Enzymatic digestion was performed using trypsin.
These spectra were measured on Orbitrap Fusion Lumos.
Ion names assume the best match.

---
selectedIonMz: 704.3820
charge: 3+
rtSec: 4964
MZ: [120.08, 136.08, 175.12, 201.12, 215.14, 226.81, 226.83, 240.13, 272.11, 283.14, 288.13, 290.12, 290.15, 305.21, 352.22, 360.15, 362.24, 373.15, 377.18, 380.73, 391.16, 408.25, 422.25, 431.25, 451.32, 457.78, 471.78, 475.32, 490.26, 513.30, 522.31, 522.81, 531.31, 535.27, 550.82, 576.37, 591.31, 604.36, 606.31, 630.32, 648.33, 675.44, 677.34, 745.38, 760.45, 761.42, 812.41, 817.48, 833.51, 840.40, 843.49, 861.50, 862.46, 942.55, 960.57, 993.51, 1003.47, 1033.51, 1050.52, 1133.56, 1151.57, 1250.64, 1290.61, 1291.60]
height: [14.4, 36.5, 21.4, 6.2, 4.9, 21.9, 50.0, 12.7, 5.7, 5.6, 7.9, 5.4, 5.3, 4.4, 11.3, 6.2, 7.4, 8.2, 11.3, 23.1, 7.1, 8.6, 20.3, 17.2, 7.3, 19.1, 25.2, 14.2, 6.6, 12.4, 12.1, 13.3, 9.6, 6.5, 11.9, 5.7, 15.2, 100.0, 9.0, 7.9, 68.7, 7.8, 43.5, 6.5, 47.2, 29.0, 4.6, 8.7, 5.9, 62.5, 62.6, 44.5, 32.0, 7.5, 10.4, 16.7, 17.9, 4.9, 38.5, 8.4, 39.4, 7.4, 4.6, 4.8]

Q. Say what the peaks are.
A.
mz,ion
175.12,y1
201.12,internal TV
215.14,internal TL
272.11,internal TGM-H2O
290.12,internal TGM
290.15,y2
305.21,tag ion
360.15,y3-NH3
362.24,b1
377.18,y3
391.16,internal TGMT
475.32,b2
490.26,y4
576.37,a3
591.31,y5
604.36,b3
630.32,y6-H2O
648.33,y6
760.45,b5
761.42,y7
833.51,a6
843.49,b6-H2O
861.50,b6
862.46,y8
942.55,b7-H2O
960.57,b7
993.51,y9
1050.52,y10
1133.56,y11-H2O
1151.57,y11
1250.64,y12

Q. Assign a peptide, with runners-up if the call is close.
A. (tmtpro)-GLEVGTVTGMTLGTLSDR [0.99]

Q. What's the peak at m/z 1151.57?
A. m/z 1151.57: y11, the last 11 residues (TGMTLGTLSDR), charge 1+.